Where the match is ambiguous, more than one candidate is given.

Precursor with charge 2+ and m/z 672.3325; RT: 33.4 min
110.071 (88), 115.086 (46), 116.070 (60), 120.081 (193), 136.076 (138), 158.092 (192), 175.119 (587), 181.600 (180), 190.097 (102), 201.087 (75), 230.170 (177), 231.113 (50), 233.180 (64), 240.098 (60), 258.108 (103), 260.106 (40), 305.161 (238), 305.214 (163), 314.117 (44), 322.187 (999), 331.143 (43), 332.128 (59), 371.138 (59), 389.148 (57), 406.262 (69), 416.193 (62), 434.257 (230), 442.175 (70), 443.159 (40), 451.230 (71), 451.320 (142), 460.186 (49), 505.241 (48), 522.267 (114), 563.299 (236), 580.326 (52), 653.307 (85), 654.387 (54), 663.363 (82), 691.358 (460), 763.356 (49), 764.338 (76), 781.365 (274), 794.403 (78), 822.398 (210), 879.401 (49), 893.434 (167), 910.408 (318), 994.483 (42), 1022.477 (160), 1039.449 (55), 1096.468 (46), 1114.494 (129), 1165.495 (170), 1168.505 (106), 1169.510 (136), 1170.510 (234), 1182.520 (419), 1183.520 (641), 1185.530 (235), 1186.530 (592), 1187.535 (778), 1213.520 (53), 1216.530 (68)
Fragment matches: [(120.081, "imm F"), (158.092, "y1-NH3"), (175.119, "y1"), (201.087, "internal AE"), (240.098, "internal EQ-H2O"), (258.108, "internal EQ"), (260.106, "internal QM"), (305.161, "y2-NH3"), (305.214, "cleaved tag"), (314.117, "internal MAE-H2O"), (322.187, "y2"), (331.143, "internal QMA"), (332.128, "internal MAE"), (371.138, "internal EQM-H2O"), (389.148, "internal EQM"), (406.262, "a1"), (434.257, "b1"), (451.230, "y3"), (460.186, "internal EQMA"), (505.241, "y4-NH3"), (522.267, "y4"), (563.299, "b2"), (653.307, "y5"), (663.363, "a3"), (691.358, "b3"), (763.356, "y6-H2O"), (764.338, "y6-NH3"), (781.365, "y6"), (794.403, "a4"), (822.398, "b4"), (893.434, "b5"), (910.408, "y7"), (994.483, "a6"), (1022.477, "b6")]
Rank 1: [TMTpro]-EEQMAEFR (confident)
Formula: C51[13C]7H91N13[15N]2O19S | Theoretical neutral mass: 1342.6512 Da | Precursor error: -0.6 ppm | Explained intensity: 53% | Bonds covered: 7 of 7 | From protein: Tryptophan 2,3-dioxygenase (Tdo2, P48776) | Neutral mass: 1342.650 Da | Order taken from the database: none

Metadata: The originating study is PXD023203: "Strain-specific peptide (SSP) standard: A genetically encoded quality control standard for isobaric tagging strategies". Organism: Mus musculus. The sample: material: liver; mixed channels: liver from 8 mouse strains (129S1/SvImJ, A/J, C57BL/6J, CAST/EiJ, NOD/ShiLtJ, NZO/HlLtJ, PWK/PhJ, WSB/EiJ). Cleaved with trypsin. The measurements used Orbitrap Eclipse as the mass spectrometer and HCD for fragmentation.